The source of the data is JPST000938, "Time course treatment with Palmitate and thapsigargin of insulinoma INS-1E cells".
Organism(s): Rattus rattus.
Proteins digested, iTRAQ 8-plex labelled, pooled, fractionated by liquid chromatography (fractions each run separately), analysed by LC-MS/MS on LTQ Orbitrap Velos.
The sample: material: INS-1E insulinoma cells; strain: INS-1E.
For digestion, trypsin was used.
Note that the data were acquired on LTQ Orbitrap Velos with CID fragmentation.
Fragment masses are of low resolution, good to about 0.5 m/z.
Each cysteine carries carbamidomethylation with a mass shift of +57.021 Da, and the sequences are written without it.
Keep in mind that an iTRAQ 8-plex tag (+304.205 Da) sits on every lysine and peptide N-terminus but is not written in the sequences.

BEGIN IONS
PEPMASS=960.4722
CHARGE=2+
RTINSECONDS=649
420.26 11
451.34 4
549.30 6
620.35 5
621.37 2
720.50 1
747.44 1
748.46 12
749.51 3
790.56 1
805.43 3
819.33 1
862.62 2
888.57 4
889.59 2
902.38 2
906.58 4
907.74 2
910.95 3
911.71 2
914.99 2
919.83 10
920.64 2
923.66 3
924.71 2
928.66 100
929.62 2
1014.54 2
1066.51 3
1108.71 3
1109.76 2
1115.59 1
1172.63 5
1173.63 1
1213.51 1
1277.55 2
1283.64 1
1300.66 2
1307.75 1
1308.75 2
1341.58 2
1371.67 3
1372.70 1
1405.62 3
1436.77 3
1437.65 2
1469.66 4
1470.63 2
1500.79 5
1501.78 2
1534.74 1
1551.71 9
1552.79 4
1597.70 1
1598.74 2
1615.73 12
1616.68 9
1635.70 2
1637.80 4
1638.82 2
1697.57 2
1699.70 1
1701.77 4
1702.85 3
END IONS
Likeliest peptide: DEAQGTCM[+15.9949]QQK (prob. 99%)
PTMs: oxidation on M8 | Molecular formula: C63[13C]14H130N22[15N]2O28S2 | Precursor error: -2.1 ppm | Matched intensity: 29% | Bonds covered: 10 of 10 | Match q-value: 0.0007 | Measured neutral mass: 1918.930 Da | Order not fixed by the main ion series: none
Annotated peaks:
- y1, 451.34
- y7, 1172.63
- y9, 1371.67
- y10, 1500.79
- b1, 420.26
- b2, 549.30
- b3, 620.35
- b4, 748.46
- b5, 805.43
- b6, 906.58
- b7, 1066.51
- b8, 1213.51
- b9, 1341.58
- b10, 1469.66
- b6-H2O, 888.57
- b3 M+1, 621.37
- b4 M+1, 749.51
- b6-H2O M+1, 889.59
- b6 M+1, 907.74
- y7 M+1, 1173.63
- y9 M+1, 1372.70
- b10 M+1, 1470.63
- y10 M+1, 1501.78